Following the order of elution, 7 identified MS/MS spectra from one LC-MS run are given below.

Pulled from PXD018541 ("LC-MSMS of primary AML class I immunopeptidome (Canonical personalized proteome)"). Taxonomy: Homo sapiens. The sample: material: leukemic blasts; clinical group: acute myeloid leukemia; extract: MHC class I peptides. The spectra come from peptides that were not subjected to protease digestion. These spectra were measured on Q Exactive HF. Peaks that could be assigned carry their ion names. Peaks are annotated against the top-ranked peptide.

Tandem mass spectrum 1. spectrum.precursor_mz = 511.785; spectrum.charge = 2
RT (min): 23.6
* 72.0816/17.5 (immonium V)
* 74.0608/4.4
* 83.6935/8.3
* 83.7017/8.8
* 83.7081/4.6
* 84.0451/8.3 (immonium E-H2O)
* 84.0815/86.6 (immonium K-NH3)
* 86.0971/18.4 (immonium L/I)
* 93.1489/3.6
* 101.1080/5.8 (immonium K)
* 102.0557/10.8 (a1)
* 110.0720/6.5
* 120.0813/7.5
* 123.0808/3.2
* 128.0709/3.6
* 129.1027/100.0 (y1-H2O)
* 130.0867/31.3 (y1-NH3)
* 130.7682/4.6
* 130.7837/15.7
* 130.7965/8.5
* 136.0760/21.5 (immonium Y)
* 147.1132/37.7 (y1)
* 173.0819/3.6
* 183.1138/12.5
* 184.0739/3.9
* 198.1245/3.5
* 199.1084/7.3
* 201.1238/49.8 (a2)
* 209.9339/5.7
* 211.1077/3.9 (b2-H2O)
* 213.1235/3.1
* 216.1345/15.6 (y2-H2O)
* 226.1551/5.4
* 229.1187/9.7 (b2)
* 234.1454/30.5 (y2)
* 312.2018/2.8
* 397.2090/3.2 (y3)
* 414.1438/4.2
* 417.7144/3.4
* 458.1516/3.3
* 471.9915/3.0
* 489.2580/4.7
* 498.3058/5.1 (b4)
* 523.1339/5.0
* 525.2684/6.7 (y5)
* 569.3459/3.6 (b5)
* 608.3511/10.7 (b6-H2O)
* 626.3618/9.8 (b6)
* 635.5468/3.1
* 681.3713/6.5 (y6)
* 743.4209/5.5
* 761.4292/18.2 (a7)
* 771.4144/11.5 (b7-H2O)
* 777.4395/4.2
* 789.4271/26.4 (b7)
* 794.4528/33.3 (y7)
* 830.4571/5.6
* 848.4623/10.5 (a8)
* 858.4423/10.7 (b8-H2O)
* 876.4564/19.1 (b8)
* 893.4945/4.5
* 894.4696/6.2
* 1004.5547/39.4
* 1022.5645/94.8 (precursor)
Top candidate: EVLRAGYSK
Assignment confidence: 0.99
Chemical formula: C45H75N13O14
Calculated mass: 1021.5556 Da
Observed mass: 1021.555 Da

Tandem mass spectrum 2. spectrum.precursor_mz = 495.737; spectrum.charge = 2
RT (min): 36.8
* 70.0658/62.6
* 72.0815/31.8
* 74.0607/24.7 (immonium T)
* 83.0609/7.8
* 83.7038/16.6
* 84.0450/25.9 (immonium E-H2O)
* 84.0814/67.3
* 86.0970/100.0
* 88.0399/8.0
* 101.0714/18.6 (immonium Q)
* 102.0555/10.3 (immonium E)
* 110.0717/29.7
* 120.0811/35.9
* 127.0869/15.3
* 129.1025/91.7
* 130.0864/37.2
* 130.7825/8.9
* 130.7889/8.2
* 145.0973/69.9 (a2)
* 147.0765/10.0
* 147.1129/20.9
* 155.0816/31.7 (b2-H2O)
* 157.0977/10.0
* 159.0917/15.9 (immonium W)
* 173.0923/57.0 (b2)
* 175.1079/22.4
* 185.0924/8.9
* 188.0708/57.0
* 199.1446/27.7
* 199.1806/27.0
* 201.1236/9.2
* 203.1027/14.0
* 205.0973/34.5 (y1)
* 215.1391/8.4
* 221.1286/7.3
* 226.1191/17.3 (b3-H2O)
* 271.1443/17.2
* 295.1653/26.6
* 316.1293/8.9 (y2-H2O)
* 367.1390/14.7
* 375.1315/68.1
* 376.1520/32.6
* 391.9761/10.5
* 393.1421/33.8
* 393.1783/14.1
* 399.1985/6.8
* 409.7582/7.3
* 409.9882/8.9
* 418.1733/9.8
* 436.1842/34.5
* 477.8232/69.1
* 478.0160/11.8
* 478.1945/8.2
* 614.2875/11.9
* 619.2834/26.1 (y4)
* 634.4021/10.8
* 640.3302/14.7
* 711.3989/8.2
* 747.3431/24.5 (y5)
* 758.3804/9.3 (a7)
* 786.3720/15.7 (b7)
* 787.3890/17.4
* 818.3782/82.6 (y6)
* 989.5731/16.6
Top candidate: ATAQREEW
Assignment confidence: 0.99
Chemical formula: C42H63N13O15
Calculated mass: 989.4567 Da
Observed mass: 989.459 Da

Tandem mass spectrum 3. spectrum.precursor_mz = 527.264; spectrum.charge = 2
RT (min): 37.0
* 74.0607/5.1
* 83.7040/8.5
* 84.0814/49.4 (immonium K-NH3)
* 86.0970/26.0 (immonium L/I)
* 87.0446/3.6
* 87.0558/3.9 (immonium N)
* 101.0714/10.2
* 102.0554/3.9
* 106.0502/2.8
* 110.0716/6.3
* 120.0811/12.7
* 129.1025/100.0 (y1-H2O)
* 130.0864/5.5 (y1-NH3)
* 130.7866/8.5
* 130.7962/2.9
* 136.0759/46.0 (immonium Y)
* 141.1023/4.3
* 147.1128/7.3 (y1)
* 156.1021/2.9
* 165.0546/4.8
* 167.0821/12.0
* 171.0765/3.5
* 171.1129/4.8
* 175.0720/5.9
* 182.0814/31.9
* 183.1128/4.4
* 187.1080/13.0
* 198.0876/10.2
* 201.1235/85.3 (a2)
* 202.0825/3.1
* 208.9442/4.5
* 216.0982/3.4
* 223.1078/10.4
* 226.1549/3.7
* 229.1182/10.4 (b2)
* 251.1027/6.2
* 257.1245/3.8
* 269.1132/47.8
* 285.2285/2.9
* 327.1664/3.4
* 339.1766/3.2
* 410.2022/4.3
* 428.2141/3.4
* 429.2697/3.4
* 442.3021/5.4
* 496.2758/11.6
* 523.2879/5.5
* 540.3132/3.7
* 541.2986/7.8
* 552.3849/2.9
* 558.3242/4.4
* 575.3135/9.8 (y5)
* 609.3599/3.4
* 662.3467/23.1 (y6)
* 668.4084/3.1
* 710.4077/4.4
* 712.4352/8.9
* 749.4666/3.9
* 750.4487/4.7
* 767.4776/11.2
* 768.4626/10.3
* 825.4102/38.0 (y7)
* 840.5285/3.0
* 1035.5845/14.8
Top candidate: DIYSNSNLK
Assignment confidence: 0.98
Chemical formula: C45H72N12O17
Calculated mass: 1052.5138 Da
Observed mass: 1052.513 Da
Apparently also in the isolation window: QSKTIKVSY/2 at m/z 527.30, with 182.0814 is y1; 216.0982 is b2; 269.1132 is y2; 496.2758 is y4; 558.3242 is b5; 609.3599 is y5; 710.4077 is y6

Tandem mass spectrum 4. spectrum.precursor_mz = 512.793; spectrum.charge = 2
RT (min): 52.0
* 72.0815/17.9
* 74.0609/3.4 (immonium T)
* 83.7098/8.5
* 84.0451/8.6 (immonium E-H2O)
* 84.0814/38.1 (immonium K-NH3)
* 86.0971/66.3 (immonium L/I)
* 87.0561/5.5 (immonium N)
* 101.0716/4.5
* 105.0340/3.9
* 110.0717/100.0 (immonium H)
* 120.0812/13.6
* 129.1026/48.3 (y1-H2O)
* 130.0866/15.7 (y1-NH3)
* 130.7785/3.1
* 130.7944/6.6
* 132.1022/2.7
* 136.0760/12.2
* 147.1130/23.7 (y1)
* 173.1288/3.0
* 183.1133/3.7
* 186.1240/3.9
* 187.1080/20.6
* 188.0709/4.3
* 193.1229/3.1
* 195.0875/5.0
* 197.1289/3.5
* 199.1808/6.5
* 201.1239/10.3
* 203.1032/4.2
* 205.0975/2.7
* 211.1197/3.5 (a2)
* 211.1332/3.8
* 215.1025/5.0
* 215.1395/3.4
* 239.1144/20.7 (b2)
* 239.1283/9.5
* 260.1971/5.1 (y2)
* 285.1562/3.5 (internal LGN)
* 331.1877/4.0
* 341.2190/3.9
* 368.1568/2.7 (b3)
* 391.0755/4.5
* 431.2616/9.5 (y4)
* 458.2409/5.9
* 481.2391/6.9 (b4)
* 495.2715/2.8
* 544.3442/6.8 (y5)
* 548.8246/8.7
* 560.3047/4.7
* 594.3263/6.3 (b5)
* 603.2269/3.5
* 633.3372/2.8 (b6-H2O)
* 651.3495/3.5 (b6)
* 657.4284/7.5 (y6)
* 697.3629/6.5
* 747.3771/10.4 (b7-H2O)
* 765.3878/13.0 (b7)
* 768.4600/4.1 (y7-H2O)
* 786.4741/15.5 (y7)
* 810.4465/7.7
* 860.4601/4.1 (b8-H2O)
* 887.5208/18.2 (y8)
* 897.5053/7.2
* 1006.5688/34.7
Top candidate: HTELLGNLK
Assignment confidence: 0.99
Chemical formula: C45H77N13O14
Calculated mass: 1023.5713 Da
Observed mass: 1023.571 Da

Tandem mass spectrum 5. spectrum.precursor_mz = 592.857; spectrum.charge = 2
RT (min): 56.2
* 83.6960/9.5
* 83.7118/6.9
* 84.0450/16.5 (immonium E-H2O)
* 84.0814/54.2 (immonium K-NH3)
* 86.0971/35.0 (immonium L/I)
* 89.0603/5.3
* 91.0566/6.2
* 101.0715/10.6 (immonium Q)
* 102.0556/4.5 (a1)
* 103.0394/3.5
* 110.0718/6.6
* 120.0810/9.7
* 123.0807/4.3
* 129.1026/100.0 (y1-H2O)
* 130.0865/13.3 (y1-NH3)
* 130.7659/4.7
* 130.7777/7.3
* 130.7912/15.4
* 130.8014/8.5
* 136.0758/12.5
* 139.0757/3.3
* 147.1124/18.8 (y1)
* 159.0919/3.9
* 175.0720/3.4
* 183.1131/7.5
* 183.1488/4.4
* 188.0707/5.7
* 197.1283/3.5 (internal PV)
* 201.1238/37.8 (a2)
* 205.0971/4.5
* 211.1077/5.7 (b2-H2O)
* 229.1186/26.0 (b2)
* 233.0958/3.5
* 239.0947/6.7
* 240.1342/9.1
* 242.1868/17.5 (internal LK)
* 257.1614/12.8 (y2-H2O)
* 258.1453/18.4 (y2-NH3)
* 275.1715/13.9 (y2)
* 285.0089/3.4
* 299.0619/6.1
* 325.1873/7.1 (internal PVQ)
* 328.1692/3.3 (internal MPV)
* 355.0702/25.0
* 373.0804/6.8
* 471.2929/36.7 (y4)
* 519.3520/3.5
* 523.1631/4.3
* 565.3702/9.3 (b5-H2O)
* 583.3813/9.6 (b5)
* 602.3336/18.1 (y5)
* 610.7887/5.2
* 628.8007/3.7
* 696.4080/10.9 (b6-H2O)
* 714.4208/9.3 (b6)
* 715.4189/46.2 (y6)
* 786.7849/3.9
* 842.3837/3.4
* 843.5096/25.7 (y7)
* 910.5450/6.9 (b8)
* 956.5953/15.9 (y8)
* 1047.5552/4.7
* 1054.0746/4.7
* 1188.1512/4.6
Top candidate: EVLKIMPVQK
Assignment confidence: 0.99
Chemical formula: C54H97N13O14S
Calculated mass: 1183.6999 Da
Observed mass: 1183.699 Da

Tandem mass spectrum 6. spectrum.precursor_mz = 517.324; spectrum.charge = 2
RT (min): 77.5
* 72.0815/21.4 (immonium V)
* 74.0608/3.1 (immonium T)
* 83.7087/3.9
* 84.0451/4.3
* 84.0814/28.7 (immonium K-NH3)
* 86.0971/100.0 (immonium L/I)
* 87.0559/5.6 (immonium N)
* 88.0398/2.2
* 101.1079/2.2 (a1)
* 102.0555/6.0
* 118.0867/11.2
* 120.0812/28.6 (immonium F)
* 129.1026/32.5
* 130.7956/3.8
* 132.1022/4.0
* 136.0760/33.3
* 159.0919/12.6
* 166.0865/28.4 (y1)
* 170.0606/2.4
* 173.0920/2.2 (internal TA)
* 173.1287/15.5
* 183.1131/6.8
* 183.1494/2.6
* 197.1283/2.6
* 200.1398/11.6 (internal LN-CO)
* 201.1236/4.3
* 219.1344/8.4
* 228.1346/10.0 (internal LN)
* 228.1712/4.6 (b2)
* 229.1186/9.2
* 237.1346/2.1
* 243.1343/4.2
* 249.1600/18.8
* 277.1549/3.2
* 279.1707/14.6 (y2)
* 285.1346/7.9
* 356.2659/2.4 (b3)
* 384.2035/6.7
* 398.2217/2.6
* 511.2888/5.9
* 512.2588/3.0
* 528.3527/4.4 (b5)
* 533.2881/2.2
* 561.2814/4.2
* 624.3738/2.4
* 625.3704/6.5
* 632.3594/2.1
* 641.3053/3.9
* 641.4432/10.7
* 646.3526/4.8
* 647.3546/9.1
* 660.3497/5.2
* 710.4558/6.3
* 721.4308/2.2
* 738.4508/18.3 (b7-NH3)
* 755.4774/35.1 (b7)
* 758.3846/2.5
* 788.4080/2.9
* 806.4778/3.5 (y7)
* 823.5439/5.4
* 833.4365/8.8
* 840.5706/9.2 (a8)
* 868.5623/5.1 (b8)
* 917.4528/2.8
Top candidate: KVKTALNLF
Assignment confidence: 0.99
Chemical formula: C49H84N12O12
Calculated mass: 1032.6332 Da
Observed mass: 1032.633 Da

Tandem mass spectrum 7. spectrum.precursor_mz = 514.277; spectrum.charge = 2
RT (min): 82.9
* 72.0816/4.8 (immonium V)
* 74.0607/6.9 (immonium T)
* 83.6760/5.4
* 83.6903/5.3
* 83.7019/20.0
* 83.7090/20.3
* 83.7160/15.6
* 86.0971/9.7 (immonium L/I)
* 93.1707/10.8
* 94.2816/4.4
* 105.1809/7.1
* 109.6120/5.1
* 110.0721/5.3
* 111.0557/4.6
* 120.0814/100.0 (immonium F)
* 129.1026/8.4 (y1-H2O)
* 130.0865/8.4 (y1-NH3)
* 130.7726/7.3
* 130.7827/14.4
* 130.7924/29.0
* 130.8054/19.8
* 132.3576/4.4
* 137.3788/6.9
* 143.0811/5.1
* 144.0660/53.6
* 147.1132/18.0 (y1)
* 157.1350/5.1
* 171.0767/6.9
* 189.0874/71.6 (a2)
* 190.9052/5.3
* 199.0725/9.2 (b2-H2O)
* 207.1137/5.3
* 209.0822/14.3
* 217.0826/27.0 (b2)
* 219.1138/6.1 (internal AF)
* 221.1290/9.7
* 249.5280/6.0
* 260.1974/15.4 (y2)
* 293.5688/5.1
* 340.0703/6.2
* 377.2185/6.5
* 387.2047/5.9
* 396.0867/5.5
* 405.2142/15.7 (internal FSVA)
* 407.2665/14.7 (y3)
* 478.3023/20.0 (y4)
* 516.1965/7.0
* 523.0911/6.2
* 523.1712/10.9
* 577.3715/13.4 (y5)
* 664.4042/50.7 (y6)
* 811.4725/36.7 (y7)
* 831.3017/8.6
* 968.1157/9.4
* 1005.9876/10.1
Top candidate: DTFSVAFIK
Assignment confidence: 0.99
Chemical formula: C49H74N10O14
Calculated mass: 1026.5386 Da
Observed mass: 1026.539 Da